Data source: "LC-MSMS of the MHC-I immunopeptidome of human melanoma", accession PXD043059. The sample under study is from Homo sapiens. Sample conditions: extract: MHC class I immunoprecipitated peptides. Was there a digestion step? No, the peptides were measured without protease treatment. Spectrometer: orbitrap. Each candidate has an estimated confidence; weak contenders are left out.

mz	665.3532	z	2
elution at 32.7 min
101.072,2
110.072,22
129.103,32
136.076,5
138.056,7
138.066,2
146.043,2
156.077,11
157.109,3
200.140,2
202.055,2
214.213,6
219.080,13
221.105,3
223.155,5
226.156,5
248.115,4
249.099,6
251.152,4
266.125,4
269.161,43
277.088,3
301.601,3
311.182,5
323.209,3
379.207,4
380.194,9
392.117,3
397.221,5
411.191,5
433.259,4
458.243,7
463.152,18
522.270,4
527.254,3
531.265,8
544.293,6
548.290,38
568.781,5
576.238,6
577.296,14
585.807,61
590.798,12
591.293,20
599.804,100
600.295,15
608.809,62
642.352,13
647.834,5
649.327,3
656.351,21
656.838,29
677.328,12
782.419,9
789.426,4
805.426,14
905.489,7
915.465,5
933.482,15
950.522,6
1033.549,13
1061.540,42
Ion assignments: y2 +HI (269.161); y3 +Q (397.221); y6 +EKQ (782.419); b3 +RLY (433.259); b4 +D (548.290); b5 +E (677.328); b6 +K (805.426); b7 +Q (933.482); b8 +Q (1061.540); b9++ +H (599.804); y2-H2O (251.152); y3-H2O (379.207); y3-NH3 (380.194); b7-H2O (915.465); b7-H2O++ (458.243); b8-H2O++ (522.270); b9-H2O++ (590.798); b9-NH3++ (591.293); a7 (905.489); a8 (1033.549); p-H2O++ (656.351); p-NH3++ (656.838); int. QH (266.125); imm(Q) (101.072); imm(H) (110.072); imm(Y) (136.076)
Proposed peptide: RLYDEKQQHI
Est. probability: 0.99
Mods: none; Elemental formula: C58H92N18O18; Calculated monoisotopic mass: 1328.6837 Da; From protein: E3 ubiquitin-protein ligase Mdm2 (MDM2, Q00987); Neutral mass: 1328.692 Da; Order not fixed by the main ion series: R1-Y3